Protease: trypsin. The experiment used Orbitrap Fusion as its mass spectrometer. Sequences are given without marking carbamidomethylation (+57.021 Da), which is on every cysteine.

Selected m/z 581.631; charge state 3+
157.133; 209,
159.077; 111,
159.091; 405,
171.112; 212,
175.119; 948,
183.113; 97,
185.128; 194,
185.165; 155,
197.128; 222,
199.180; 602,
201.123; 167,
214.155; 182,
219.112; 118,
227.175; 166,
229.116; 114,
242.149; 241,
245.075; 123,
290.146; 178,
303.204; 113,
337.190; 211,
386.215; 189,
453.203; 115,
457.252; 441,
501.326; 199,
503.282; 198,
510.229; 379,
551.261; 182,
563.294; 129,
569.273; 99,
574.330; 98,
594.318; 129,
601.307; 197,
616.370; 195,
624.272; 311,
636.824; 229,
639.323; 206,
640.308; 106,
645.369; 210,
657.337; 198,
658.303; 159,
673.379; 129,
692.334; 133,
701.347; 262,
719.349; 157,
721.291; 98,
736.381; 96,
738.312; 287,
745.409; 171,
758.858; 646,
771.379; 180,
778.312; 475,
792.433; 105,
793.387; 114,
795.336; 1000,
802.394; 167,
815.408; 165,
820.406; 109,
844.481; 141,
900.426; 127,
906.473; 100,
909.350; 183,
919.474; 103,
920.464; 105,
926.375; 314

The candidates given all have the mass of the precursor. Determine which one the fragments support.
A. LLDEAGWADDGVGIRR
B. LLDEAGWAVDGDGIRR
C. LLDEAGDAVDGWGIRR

Choose B, LLDEAGWAVDGDGIRR.

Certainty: firm
Explained peaks: 159.09 imm. W, 175.12 y1, 199.18 a2, 227.18 b2, 337.19 y6++, 501.33 y4, 601.31 y11++, 636.82 y12++, 673.38 y6, 692.33 y13-H2O++, 701.35 y13++, 758.86 y14++, 771.38 y7-NH3, 815.41 y15++
Looks chimeric with: QLWTGAYMGNNGYDR (3+, m/z 582.59): 242.15 b2, 290.15 y2, 510.23 y4, 624.27 y5, 657.34 b6, 738.31 y6, 795.34 y7, 926.38 y8